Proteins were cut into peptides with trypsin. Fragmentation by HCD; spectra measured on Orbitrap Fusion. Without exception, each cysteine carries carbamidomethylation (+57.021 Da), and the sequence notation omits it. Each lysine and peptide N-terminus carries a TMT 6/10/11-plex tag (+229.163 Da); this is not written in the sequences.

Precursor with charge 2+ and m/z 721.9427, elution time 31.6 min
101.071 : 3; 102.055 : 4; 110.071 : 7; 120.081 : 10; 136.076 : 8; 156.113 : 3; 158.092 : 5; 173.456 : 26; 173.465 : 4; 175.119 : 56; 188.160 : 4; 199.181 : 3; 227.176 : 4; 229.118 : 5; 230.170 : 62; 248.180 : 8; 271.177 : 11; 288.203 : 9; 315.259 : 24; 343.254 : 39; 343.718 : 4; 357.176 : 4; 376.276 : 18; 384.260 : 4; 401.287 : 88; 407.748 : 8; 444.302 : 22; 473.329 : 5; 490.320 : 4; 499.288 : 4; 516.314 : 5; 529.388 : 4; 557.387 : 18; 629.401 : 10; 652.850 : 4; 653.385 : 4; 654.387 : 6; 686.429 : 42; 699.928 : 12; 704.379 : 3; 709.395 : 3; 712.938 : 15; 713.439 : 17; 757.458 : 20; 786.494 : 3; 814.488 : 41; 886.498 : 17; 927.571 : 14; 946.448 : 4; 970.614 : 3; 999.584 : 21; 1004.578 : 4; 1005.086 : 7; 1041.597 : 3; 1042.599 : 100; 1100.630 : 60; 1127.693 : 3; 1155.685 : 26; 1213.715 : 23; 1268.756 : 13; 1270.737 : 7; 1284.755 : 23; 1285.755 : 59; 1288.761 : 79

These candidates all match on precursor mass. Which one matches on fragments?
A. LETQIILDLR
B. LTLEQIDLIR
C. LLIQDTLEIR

Choice B (LTLEQIDLIR). b and y ion matches: 10 for A, 18 for B and 6 for C.

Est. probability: 0.99
Peaks accounted for: y1 +R at 175.12, y2 +I at 288.20, y3 +L at 401.29, y4 +D at 516.31, y5 +I at 629.40, y6 +Q at 757.46, y7 +E at 886.50, y8 +L at 999.58, y9 +T at 1100.63, b1 +L at 343.25, b2 +T at 444.30, b3 +L at 557.39, b4 +E at 686.43, b5 +Q at 814.49, b6 +I at 927.57, b7 +D at 1042.60, b8 +L at 1155.69, b9 +I at 1268.76, y1-NH3 at 158.09, y2-NH3 at 271.18, y3-NH3 at 384.26, y4-NH3 at 499.29, a1 at 315.26, a3 at 529.39, a5 at 786.49, a8 at 1127.69, precursor-H2O²⁺ at 712.94, internal LI-CO at 199.18, internal LI at 227.18, internal ID at 229.12, internal QID at 357.18, immonium Q at 101.07, immonium E at 102.06, tag ion at 230.17, precursor-H2O²⁺ iso1 at 713.44